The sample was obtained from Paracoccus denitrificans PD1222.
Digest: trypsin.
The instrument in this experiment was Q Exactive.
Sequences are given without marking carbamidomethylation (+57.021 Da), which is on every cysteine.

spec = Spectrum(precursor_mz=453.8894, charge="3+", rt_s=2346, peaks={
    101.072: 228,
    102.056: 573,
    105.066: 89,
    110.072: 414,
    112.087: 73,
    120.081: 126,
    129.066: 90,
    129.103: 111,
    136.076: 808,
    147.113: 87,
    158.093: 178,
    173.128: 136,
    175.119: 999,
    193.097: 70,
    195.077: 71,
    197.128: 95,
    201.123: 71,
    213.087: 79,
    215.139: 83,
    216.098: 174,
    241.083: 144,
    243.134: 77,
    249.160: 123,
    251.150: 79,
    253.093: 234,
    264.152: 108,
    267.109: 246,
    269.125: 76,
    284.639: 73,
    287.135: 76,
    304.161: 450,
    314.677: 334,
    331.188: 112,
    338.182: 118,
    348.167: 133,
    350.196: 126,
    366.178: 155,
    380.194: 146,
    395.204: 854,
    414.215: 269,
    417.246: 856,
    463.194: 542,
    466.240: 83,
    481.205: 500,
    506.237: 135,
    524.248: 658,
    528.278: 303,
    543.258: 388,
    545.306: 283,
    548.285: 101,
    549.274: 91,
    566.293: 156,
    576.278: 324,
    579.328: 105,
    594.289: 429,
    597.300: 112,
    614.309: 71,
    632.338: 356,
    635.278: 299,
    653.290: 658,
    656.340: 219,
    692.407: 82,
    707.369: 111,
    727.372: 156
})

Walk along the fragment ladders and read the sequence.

For precursor m/z 453.8894 and charge 3+: neutral mass 1358.646 Da.

For the y series, read from the C-terminus and start from water plus a proton (19.018):
y1 175.119: +156.101 = R
y2 338.182: +163.063 = Y
y3 395.204: +57.022 = G
y4 524.248: +129.044 = E
y5 653.290: +129.042 = E
Whole peptide (MH+) minus the last y ion: 706.36 = a gap of unknown composition

b ions in order from the N-terminus, measured from a proton (1.007):
b 366.178: +365.171 = a gap of unknown composition
b 481.205: +115.027 = D
b 594.289: +113.084 = L/I
b 707.369: +113.080 = L/I

What the steps support is [gap 365.171]DLLEEGYR; they leave the rest open. Read L as L or I.

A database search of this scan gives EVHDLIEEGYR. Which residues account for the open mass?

- EVH: calculated 365.170, observed 365.171
The whole peptide comes to 1358.647 Da, against 1358.646 measured.

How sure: 99%
Fragment assignments: a1 = 102.056, Imm-H = 110.072, Imm-R-NH3 = 112.087, Imm-Y = 136.076, y1-NH3 = 158.093, y1 = 175.119, a2 = 201.123, internal IE-CO = 215.139, internal IE = 243.134, internal HD = 253.093, y2 = 338.182, b3-H2O = 348.167, b3 = 366.178, y3 = 395.204, b4-H2O = 463.194, b4 = 481.205, y4-H2O = 506.237, y4 = 524.248, a5 = 566.293, b5-H2O = 576.278, b5 = 594.289, y5-H2O = 635.278, y5 = 653.290, b6 = 707.369
Likely co-fragmented peptide: YLHEIASQIER [z=3] - y2 = 304.161, b3 = 414.215, y3 = 417.246, b4 = 543.258, y4 = 545.306, y5 = 632.338, b5 = 656.340